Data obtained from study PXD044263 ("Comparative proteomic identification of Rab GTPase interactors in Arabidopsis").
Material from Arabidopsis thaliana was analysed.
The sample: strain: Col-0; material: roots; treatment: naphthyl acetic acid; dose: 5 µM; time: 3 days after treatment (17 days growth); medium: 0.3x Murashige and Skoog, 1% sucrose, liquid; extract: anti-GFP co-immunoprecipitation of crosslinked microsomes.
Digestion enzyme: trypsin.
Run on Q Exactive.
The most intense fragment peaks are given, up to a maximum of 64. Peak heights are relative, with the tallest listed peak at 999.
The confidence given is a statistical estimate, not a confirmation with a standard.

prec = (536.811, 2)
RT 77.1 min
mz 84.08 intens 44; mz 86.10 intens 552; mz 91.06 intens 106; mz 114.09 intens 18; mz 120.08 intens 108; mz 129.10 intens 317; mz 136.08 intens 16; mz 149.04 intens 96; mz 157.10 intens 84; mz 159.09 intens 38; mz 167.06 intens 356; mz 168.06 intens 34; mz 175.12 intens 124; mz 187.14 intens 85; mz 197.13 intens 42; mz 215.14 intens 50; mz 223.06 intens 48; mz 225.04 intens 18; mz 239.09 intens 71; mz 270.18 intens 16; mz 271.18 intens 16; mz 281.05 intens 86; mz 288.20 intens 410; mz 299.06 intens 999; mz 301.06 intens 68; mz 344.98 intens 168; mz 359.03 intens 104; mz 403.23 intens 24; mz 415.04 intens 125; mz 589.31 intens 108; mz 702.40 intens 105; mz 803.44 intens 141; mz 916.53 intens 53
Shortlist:
  GVLTLWDLR - 99%
Elemental formula: C50H81N13O13 | Theoretical neutral mass: 1071.6077 Da | Explained intensity: 47% | Bonds covered: 7 of 8 | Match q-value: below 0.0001 | Observed mass: 1071.607 Da | Stretches of unproven order: G1-V2
Marked peaks: L/I immonium 86.10, a2 129.10, b2 157.10, W immonium 159.09, y1 175.12, internal LT-CO 187.14, internal LT-H2O 197.13, internal LT 215.14, b3 270.18, y2-NH3 271.18, y2 288.20, y3 403.23, y4 589.31, y5 702.40, y6 803.44, y7 916.53